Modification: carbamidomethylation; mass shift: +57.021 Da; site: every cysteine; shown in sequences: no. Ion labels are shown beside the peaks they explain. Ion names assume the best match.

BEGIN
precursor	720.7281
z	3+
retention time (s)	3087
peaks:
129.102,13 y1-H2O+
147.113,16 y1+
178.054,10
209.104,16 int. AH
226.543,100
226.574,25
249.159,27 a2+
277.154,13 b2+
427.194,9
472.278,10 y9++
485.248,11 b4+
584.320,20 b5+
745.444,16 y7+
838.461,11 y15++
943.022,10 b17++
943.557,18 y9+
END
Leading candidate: YIAHVIYKDNPTATLAIEK
Match confidence: 0.90
Modifications: none | Chemical formula: C100H158N24O29 | Theoretical neutral mass: 2159.1627 Da | Precursor error: -0.1 ppm | Matched intensity: 55% | Backbone bonds with an ion: 7 of 18 | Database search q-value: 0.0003 | Organism: Fervidobacterium pennivorans | Precursor neutral mass: 2159.162 Da | Order not shown by the fragments: Y1-I2, A3-H4, I6-N10, P11-T12, A13-I17

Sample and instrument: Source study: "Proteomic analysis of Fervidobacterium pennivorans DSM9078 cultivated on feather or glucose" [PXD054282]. The sample is from Fervidobacterium pennivorans DSM 9078. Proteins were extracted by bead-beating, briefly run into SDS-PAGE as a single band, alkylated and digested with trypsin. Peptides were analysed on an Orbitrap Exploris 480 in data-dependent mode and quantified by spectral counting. The sample: strain: DSM 9078; genome: CP003260. The digesting enzyme was trypsin. Acquisition instrument: Orbitrap Exploris 480.